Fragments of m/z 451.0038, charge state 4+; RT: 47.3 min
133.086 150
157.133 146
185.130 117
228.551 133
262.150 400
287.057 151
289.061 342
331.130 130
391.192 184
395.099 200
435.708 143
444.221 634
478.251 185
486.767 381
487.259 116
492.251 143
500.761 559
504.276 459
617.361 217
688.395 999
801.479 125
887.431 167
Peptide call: RKGNTSENLIALLESR
Match confidence: 0.90
Formula: C75H133N25O26
Calculated monoisotopic mass: 1799.9854 Da
Precursor mass error: +0.4 ppm
Bond coverage: 7 of 15
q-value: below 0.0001
Protein: Small ribosomal subunit protein uS4 (rpsD, B8H053)
Protein positions: 80-95
Organism: Caulobacter vibrioides
Peak assignments: 157.13 -> int IA-CO | 185.13 -> int IA | 262.15 -> y2 | 391.19 -> y3 | 435.71 -> b8-NH3²⁺ | 444.22 -> b8²⁺ | 492.25 -> b9-NH3²⁺ | 500.76 -> b9²⁺ | 504.28 -> y4 | 617.36 -> y5 | 688.40 -> y6 | 801.48 -> y7 | 887.43 -> b8

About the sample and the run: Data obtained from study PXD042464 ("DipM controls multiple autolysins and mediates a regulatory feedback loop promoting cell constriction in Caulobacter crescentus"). Sample from Caulobacter vibrioides. Recorded for this sample: strain: NA1000 derivative; material: cells; extract: anti-FLAG co-immunoprecipitation after formaldehyde crosslinking. Digestion: trypsin. The measurements used Q Exactive Plus as the mass spectrometer and HCD for fragmentation.